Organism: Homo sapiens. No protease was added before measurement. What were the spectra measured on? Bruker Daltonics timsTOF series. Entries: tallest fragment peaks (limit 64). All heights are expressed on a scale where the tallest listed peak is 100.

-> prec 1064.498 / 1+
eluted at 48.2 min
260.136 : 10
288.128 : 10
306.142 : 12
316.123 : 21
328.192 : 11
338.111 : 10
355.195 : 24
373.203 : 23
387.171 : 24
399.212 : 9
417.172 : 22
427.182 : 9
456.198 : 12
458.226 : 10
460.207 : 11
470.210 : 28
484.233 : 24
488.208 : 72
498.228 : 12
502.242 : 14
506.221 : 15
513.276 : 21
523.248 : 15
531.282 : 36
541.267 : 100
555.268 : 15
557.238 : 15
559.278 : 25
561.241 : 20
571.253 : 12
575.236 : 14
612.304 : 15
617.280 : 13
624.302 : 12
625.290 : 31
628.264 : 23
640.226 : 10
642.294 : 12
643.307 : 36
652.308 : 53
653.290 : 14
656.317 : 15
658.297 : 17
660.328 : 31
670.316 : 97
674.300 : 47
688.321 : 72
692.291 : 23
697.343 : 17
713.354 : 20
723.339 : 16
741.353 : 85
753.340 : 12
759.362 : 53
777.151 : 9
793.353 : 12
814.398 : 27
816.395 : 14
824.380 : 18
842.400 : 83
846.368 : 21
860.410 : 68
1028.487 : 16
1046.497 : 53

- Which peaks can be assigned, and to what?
  306.142 y2 +TW; 506.221 y4 +EA; 692.291 y5 +W; 793.353 y6 +T; 373.203 b4; 559.278 b5 +W; 688.321 b6 +E; 759.362 b7 +A; 860.410 b8 +T; 288.128 y2-H2O; 488.208 y4-H2O; 674.300 y5-H2O; 846.368 y7-H2O; 355.195 b4-H2O; 541.267 b5-H2O; 670.316 b6-H2O; 741.353 b7-H2O; 842.400 b8-H2O; 531.282 a5; 660.328 a6; 1046.497 prec-H2O; 316.123 WE internal; 417.172 TWE internal

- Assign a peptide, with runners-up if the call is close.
  SLATWEATW
Confidence in the match: 99%